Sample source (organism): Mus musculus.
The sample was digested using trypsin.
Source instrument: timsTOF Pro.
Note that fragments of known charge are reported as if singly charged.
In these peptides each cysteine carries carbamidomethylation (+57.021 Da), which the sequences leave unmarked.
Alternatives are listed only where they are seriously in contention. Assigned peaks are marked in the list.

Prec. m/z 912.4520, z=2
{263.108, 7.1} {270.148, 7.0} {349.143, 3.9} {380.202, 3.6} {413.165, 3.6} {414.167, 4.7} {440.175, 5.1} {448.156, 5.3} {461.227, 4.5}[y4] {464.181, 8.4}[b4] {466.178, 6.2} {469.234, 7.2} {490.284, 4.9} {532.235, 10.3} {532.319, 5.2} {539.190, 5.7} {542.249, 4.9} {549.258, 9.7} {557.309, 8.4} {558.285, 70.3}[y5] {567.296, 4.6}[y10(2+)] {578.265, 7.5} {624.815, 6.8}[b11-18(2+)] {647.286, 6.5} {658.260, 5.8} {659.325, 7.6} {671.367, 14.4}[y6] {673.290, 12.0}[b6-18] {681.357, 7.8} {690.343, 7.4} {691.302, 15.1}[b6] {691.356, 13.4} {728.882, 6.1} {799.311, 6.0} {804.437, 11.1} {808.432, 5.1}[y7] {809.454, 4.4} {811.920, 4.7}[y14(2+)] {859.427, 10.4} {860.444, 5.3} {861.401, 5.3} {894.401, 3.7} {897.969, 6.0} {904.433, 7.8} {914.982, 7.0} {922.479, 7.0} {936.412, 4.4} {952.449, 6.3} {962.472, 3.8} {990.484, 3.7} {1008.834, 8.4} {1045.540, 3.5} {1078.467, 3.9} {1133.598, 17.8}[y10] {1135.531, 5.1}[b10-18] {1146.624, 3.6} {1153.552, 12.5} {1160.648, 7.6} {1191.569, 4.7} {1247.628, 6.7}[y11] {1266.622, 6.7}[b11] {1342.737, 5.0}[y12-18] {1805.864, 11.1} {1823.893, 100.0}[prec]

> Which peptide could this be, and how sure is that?
- SNFDLNPDLHLPAENK, probability 0.99

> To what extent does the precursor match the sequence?
Expected m/z 912.4498; deviation +2.4 ppm.

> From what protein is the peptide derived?
Nardilysin (Nrdc, Q8BHG1), residues 657 to 672.

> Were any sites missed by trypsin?
No missed cleavages.

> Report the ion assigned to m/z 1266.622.
m/z 1266.622 is b11: the first 11 residues (SNFDLNPDLHL), charge 1+.